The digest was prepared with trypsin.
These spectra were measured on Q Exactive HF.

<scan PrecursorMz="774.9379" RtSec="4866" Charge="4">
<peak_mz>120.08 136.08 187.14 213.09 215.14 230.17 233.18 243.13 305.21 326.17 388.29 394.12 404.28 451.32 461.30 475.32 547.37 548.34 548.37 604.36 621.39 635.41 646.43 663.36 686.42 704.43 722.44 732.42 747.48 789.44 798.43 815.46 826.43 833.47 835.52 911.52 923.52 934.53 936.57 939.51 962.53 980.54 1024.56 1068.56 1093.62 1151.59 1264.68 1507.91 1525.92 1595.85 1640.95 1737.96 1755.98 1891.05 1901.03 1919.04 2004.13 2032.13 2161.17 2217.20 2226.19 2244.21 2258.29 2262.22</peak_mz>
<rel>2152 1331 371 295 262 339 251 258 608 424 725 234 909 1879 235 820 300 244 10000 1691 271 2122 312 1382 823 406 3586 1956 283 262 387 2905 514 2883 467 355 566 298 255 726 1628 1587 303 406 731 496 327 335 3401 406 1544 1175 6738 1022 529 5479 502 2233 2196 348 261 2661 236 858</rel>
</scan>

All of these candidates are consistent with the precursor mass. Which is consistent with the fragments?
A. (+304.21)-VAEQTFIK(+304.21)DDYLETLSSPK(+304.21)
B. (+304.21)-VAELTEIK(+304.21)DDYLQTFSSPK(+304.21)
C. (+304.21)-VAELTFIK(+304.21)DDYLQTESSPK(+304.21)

Answer: A

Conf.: firm, 99%
Assignments:
120.08	Imm-F
136.08	Imm-Y
187.14	TL-CO internal
215.14	TL internal
243.13	LE internal
305.21	tag ion
394.12	DDY internal
404.28	b1
451.32	y1
475.32	b2
548.37	y2
604.36	b3
635.41	y3
663.36	K(+304.21)DD internal
704.43	y4-H2O
722.44	y4
732.42	b4
815.46	b5-H2O
826.43	K(+304.21)DDY internal
833.47	b5
835.52	y5
936.57	y6
962.53	b6-H2O
980.54	b6
1093.62	b7
1507.91	b8-H2O
1525.92	b8
1640.95	b9
1737.96	b10-H2O
1755.98	b10
1891.05	a11
1901.03	b11-H2O
1919.04	b11
2004.13	y12
2032.13	b12
2161.17	b13
2244.21	b14-H2O
2262.22	b14